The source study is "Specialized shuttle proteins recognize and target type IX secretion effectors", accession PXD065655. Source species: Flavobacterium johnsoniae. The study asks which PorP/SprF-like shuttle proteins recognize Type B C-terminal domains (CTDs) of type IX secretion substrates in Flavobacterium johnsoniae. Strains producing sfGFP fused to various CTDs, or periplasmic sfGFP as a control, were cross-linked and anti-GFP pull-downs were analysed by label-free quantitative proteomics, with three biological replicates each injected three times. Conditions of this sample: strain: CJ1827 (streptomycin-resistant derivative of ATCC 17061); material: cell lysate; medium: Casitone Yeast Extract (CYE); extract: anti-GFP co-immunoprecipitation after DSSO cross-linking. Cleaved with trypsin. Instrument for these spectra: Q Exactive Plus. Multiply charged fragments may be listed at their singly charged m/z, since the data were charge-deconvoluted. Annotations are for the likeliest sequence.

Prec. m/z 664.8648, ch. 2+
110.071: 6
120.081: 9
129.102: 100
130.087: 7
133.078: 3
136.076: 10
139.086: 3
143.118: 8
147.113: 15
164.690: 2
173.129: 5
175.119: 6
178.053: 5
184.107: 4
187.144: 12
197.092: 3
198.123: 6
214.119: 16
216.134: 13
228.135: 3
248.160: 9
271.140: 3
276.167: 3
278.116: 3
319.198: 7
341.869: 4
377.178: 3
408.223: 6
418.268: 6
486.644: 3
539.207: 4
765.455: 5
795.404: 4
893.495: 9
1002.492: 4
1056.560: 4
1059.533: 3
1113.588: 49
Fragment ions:
y1: 147.113
y2: 248.160
y3: 319.198
y4: 418.268
y7: 765.455
y9: 893.495
y10: 1056.560
y11: 1113.588
b2: 216.134
y1-H2O: 129.102
y1-NH3: 130.087
b2-H2O: 198.123
int(GYG): 278.116
Imm-F: 120.081
Imm-Y: 136.076
Rank 1: SKGYGASFLVATK
Probability: 99%
Molecular formula: C61H97N15O18; Monoisotopic mass: 1327.7136 Da; Precursor error: +1.1 ppm; Matched intensity: 70%; Bonds covered: 8 of 12; From protein: N-acetylmuramoyl-L-alanine amidase (SAMN05444388_10255, A0A1M6XRN2); Residues: 349-361; Organism: Flavobacterium johnsoniae; Observed mass: 1327.715 Da